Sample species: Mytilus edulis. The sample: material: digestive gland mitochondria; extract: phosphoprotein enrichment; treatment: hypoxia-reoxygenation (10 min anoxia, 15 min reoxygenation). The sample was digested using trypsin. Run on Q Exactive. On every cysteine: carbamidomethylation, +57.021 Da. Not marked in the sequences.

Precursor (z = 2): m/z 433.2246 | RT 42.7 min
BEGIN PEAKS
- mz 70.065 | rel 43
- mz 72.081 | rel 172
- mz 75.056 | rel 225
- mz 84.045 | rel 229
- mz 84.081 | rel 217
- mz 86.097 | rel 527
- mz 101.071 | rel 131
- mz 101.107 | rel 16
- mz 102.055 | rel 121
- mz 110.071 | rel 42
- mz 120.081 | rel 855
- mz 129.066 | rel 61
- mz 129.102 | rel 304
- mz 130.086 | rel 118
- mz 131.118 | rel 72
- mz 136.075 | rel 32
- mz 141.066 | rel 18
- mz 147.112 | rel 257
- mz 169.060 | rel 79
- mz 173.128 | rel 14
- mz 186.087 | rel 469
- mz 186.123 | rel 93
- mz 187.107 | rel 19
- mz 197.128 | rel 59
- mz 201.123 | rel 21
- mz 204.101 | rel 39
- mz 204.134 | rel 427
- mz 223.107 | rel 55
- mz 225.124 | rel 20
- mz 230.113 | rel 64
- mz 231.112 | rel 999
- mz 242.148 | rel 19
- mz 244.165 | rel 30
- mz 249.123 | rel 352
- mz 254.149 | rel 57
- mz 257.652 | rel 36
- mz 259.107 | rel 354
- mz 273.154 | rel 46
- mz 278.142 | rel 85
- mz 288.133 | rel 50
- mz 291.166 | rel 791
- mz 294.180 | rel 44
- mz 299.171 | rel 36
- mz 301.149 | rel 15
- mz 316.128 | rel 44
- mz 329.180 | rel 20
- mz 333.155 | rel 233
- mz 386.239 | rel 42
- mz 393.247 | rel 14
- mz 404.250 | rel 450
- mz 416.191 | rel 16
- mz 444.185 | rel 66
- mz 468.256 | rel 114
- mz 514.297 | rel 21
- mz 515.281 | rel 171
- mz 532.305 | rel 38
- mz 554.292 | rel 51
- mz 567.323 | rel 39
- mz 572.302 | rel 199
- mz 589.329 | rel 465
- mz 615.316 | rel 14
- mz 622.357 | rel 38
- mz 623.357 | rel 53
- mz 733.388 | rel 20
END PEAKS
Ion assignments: immonium F 120.081, y3 291.166, immonium L/I 86.097, internal GQ 186.087, y6 589.329, y4 404.250, y2 204.134, b2-H2O 259.107, a2 249.123, y1-H2O 129.102, y1 147.112, internal FGQ 333.155, immonium E-H2O 84.045, immonium K-NH3 84.081, y6-NH3 572.302, y5-NH3 515.281, immonium Q 101.071, a1 102.055, y1-NH3 130.086, y2-H2O 186.123, b4-H2O 444.185, y3-H2O 273.154, b3-H2O 316.128, y4-H2O 386.239, y5 532.305, y5-H2O++ 257.652, internal GQL 299.171, internal LS 201.123, y5-H2O 514.297, internal QLS 329.180, internal QL 242.148, y2-NH3 187.107, immonium K 101.107, internal LS-CO 173.128
First choice: EFGQLSGK
ID confidence: 99%
Formula: C38H60N10O13
Error: +0.6 ppm
Matched intensity: 73%
Backbone bonds with an ion: 6 of 7
Species: Mytilus edulis